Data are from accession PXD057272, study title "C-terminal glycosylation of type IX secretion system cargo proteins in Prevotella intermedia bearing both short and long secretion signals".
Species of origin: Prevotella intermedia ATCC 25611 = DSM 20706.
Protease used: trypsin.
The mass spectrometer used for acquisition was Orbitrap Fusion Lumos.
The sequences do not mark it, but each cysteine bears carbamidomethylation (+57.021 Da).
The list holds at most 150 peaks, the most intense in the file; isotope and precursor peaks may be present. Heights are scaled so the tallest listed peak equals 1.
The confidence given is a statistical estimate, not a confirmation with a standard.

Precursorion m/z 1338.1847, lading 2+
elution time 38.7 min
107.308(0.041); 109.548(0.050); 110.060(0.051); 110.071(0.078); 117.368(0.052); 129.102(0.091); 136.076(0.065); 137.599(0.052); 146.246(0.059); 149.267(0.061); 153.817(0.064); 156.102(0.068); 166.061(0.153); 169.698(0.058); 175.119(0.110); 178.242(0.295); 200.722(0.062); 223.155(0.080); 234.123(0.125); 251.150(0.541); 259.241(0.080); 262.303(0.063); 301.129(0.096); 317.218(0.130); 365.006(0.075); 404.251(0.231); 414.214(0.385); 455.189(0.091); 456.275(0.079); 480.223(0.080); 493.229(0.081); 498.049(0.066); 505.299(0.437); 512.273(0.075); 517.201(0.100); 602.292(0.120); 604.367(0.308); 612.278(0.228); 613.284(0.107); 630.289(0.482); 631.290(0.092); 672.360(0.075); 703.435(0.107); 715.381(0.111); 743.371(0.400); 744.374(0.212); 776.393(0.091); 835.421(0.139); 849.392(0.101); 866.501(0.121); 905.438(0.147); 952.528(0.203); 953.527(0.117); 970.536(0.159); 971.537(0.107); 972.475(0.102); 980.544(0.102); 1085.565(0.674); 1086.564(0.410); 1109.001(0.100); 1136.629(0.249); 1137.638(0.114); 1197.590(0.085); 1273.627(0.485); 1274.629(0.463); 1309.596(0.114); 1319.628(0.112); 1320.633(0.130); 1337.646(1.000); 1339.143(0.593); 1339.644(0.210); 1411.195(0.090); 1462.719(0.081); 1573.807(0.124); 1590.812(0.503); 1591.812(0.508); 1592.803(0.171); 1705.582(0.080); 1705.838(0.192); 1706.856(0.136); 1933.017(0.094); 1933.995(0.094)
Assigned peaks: 317.218 [y3 +GLK]; 404.251 [y4 +S]; 505.299 [y5 +T]; 604.367 [y6 +V]; 703.435 [y7 +V]; 866.501 [y8 +Y]; 980.544 [y9 +N]; 1136.629 [y11 +GV]; 1590.812 [y15]; 1705.838 [y16 +D]; 1933.017 [y18 +KV]; 251.150 [b2 +IH]; 414.214 [b3 +Y]; 630.289 [b5 +SE]; 743.371 [b6 +I]; 970.536 [b8 +KV]; 1085.565 [b9 +D]; 905.438 [b16²⁺]; 129.102 [y1-H2O]; 612.278 [b5-H2O]; 952.528 [b8-H2O]; 223.155 [a2]; 602.292 [a5]; 715.381 [a6]; 301.129 [int. HY]; 455.189 [int. DPQN]; 493.229 [int. YSEI]; 517.201 [int. HYSE]; 110.071 [imm(H)]; 136.076 [imm(Y)]; 613.284 [b5-H2O 13C]; 631.290 [b5 13C]; 744.374 [b6 13C]; 953.527 [b8-H2O 13C]; 971.537 [b8 13C]; 1086.564 [b9 13C]; 1137.638 [y11 13C]; 1591.812 [y15 13C]; 1592.803 [y15 13C2]; 1706.856 [y16 13C]
ID: IHYSEIKVDPQNDGVNYVVTSGLK, probability 99%
Elemental formula: C119H187N31O39 | Error: -2.0 ppm | Cleavages seen: 14 of 23 | Neutral mass: 2674.355 Da | Order not shown by the fragments: I1-H2, S4-E5, K7-V8, P10-D13, G14-V15, G22-K24